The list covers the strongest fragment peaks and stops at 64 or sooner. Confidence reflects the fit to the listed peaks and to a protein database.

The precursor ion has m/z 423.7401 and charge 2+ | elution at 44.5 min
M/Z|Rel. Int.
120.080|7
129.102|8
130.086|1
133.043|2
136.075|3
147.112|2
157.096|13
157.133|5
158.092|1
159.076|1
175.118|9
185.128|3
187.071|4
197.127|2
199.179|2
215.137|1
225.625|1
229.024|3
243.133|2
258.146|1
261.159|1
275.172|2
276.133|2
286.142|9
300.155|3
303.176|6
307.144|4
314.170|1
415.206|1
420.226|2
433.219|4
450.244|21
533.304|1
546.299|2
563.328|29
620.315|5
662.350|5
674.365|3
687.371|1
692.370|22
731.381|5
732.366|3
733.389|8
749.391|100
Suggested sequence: IAELLC(+57.02)K
Confidence: 90%
Modified residues: carbamidomethylation on C6
Identified fragments:
129.102 y_1-H2O+
130.086 y_1-NH3+
133.043 imm C(cam)
147.112 y_1+
157.133 a_2+
185.128 b_2+
307.144 y_2+
314.170 b_3+
420.226 y_3+
533.304 y_4+
662.350 y_5+
733.389 y_6+
Probably mixed in: VGELFQR, 2+, precursor 424.73. Ions: b_2+ 157.096, y_1+ 175.118, y_2+ 303.176, y_3+ 450.244, y_4+ 563.328, y_5+ 692.370, y_6+ 749.391

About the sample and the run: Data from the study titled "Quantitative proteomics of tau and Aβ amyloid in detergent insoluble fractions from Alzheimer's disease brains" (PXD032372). Source organism: Homo sapiens. Experimental condition: material: frontal cortex; clinical group: Alzheimer's disease. Proteolytic enzyme: trypsin. Mass spectrometer: Orbitrap Eclipse. Fragmentation method: HCD.